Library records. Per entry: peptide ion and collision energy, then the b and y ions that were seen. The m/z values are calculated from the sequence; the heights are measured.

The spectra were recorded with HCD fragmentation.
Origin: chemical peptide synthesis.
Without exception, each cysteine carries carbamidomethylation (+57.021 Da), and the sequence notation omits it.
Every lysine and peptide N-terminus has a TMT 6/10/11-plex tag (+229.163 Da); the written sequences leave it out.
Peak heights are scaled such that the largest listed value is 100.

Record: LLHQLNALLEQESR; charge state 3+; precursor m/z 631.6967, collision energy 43
[175.119 16] (y1)
[262.151 31] (y2)
[297.202 33] (b3^2+)
[343.254 47] (b1)
[361.232 100] (b4^2+)
[391.194 4] (y3)
[417.774 14] (b5^2+)
[456.338 90] (b2)
[474.795 28] (b6^2+)
[510.314 16] (b7^2+)
[519.252 15] (y4)
[593.397 54] (b3)
[648.295 13] (y5)
[721.456 5] (b4)
[761.379 19] (y6)
[874.463 10] (y7)
[945.500 8] (y8)
[948.583 1] (b6)
[1059.543 11] (y9)
[1172.627 4] (y10)

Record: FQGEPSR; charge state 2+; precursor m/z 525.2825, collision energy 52
[175.119 100] (y1)
[262.151 8] (y2)
[359.204 78] (y3)
[377.239 51] (b1)
[505.297 51] (b2)
[545.268 12] (y5)
[562.319 48] (b3)
[673.326 7] (y6)
[691.361 21] (b4)

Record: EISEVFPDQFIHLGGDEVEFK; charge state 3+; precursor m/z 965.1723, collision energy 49
[359.213 49] (b1)
[376.276 12] (y1)
[472.297 25] (b2)
[523.344 10] (y2)
[559.329 29] (b3)
[652.387 4] (y3)
[688.371 100] (b4)
[751.455 2] (y4)
[787.440 46] (b5)
[934.508 18] (b6)
[1109.568 2] (y8)
[1146.588 5] (b8)

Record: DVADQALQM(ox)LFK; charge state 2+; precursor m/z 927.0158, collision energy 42
[345.197 100] (b1)
[376.276 49] (y1)
[444.266 38] (b2)
[515.303 23] (b3)
[523.344 31] (y2)
[630.330 80] (b4)
[636.428 15] (y3)
[758.388 35] (b5)
[829.425 35] (b6)
[942.509 15] (b7)
[1070.568 9] (b8)

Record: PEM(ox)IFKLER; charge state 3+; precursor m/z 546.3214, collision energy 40
[175.119 100] (y1)
[304.162 44] (y2)
[387.755 2] (y4^2+)
[417.246 7] (y3)
[456.266 32] (b2)
[461.290 7] (y5^2+)
[603.301 10] (b3)
[610.859 7] (b6^2+)
[667.401 2] (b7^2+)
[716.385 5] (b4)
[731.923 2] (b8^2+)
[774.503 5] (y4)
[921.572 10] (y5)
[1034.656 5] (y6)

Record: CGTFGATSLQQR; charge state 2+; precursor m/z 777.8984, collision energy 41
[175.119 100] (y1)
[303.178 12] (y2)
[390.201 35] (b1)
[431.236 10] (y3)
[447.222 19] (b2)
[544.320 10] (y4)
[548.270 46] (b3)
[631.352 11] (y5)
[695.338 21] (b4)
[732.400 9] (y6)
[752.360 55] (b5)
[803.437 6] (y7)
[823.397 40] (b6)
[860.458 17] (y8)
[924.445 20] (b7)
[1007.527 13] (y9)
[1011.477 23] (b8)
[1108.575 6] (y10)
[1165.596 18] (y11)

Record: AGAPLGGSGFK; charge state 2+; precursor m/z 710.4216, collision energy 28
[301.207 25] (b1)
[358.229 18] (b2)
[376.276 19] (y1)
[429.266 100] (b3)
[496.292 4] (y8^2+)
[523.344 4] (y2)
[526.319 2] (b4)
[580.366 7] (y3)
[639.403 11] (b5)
[667.398 5] (y4)
[724.419 6] (y5)
[753.446 3] (b7)
[781.441 13] (y6)
[840.478 2] (b8)
[894.525 3] (y7)
[991.577 23] (y8)
[1062.615 2] (y9)
[1119.636 3] (y10)

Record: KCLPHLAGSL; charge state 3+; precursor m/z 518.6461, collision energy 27
[110.071 4] (immonium H)
[132.102 4] (y1)
[219.134 10] (y2)
[276.155 3] (y3)
[347.193 5] (y4)
[374.233 3] (b2^2+)
[430.775 14] (b3^2+)
[460.277 8] (y5)
[547.831 100] (b5^2+)
[604.373 30] (b6^2+)
[639.891 14] (b7^2+)
[668.402 13] (b8^2+)
[711.918 6] (b9^2+)

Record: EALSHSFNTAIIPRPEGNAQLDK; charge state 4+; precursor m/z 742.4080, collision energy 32
[359.213 3] (b1)
[376.276 44] (y1)
[384.216 52] (b5^2+)
[427.732 91] (b6^2+)
[430.250 6] (b2)
[487.777 5] (y7^2+)
[491.303 23] (y2)
[501.266 17] (b7^2+)
[543.334 16] (b3)
[558.288 56] (b8^2+)
[589.663 1] (b14^3+)
[604.387 23] (y3)
[608.812 28] (b9^2+)
[630.366 61] (b4)
[644.330 31] (b10^2+)
[665.028 1] (b16^3+)
[678.875 3] (y10^2+)
[700.872 22] (b11^2+)
[727.402 76] (y11^2+)
[732.445 6] (y4)
[745.729 3] (b19^3+)
[757.414 8] (b12^2+)
[767.425 17] (b5)
[779.755 4] (y19^3+)
[783.944 51] (y12^2+)
[788.415 5] (b20^3+)
[803.482 3] (y5)
[826.110 1] (b21^3+)
[840.486 100] (y13^2+)
[854.457 8] (b6)
[864.452 2] (b22^3+)
[876.004 87] (y14^2+)
[917.525 6] (y6)
[926.528 66] (y15^2+)
[932.518 3] (b15^2+)
[974.547 14] (y7)
[983.550 81] (y16^2+)
[1001.525 2] (b7)
[1025.550 1] (b17^2+)
[1057.084 47] (y17^2+)
[1082.571 4] (b18^2+)
[1100.600 32] (y18^2+)
[1118.090 4] (b19^2+)
[1182.119 3] (b20^2+)
[1200.642 5] (y9)
[1287.653 1] (b10)
[1304.706 2] (y22^2+)
[1453.796 3] (y11)

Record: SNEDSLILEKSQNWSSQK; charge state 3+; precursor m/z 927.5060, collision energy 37
[317.202 19] (b1)
[376.276 100] (y1)
[504.334 31] (y2)
[560.288 16] (b3)
[591.366 25] (y3)
[675.315 72] (b4)
[678.398 44] (y4)
[762.347 30] (b5)
[775.938 26] (y9^2+)
[794.453 29] (b10^2+)
[840.459 17] (y10^2+)
[864.478 26] (y5)
[875.431 42] (b6)
[897.002 18] (y11^2+)
[901.999 16] (b12^2+)
[953.544 14] (y12^2+)
[959.020 18] (b13^2+)
[978.521 24] (y6)
[988.515 26] (b7)
[1053.602 26] (y14^2+)
[1101.599 14] (b8)
[1193.611 17] (y8)
[1230.641 15] (b9)

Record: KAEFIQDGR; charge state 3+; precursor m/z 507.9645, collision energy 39
[175.119 13] (y1)
[232.140 100] (y2)
[294.218 6] (b1^2+)
[329.736 3] (b2^2+)
[347.167 2] (y3)
[394.258 34] (b3^2+)
[467.792 32] (b4^2+)
[475.226 4] (y4)
[524.334 18] (b5^2+)
[587.428 2] (b1)
[645.877 62] (b7^2+)
[674.387 8] (b8^2+)
[735.378 7] (y6)
[787.508 2] (b3)
[864.421 2] (y7)
[934.576 3] (b4)
[935.458 5] (y8)

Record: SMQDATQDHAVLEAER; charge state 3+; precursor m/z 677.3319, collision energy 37
[175.119 46] (y1)
[304.162 4] (y2)
[317.202 11] (b1)
[375.199 30] (y3)
[448.243 20] (b2)
[462.749 22] (y8^2+)
[504.241 17] (y4)
[520.262 4] (y9^2+)
[576.301 21] (b3)
[617.325 52] (y5)
[622.282 39] (b9^2+)
[634.815 7] (y11^2+)
[657.801 31] (b10^2+)
[670.334 6] (y12^2+)
[691.328 97] (b4)
[707.335 18] (b11^2+)
[716.394 84] (y6)
[762.365 46] (b5)
[763.877 4] (b12^2+)
[787.431 100] (y7)
[791.876 2] (y14^2+)
[828.398 6] (b13^2+)
[863.413 24] (b6)
[924.490 42] (y8)
[928.438 4] (b15^2+)
[991.472 15] (b7)
[1039.517 25] (y9)
[1106.499 67] (b8)
[1167.575 10] (y10)
[1268.623 6] (y11)
[1454.687 3] (y13)

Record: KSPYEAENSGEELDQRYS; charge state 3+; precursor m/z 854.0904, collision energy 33
[269.113 3] (y2)
[294.218 5] (b1^2+)
[337.734 14] (b2^2+)
[425.214 4] (y3)
[467.792 17] (b4^2+)
[532.313 60] (b5^2+)
[553.273 100] (y4)
[567.832 28] (b6^2+)
[587.428 8] (b1)
[632.353 44] (b7^2+)
[668.300 8] (y5)
[674.460 5] (b2)
[689.374 34] (b8^2+)
[732.890 17] (b9^2+)
[761.401 9] (b10^2+)
[781.384 10] (y6)
[825.922 18] (b11^2+)
[890.444 15] (b12^2+)
[910.427 9] (y7)
[934.576 2] (b4)
[946.986 5] (b13^2+)
[1004.499 29] (b14^2+)
[1039.469 3] (y8)
[1063.619 4] (b5)
[1068.528 1] (b15^2+)
[1096.491 9] (y9)
[1134.656 2] (b6)
[1183.523 8] (y10)
[1263.698 3] (b7)
[1297.566 7] (y11)
[1426.608 2] (y12)
[1497.645 3] (y13)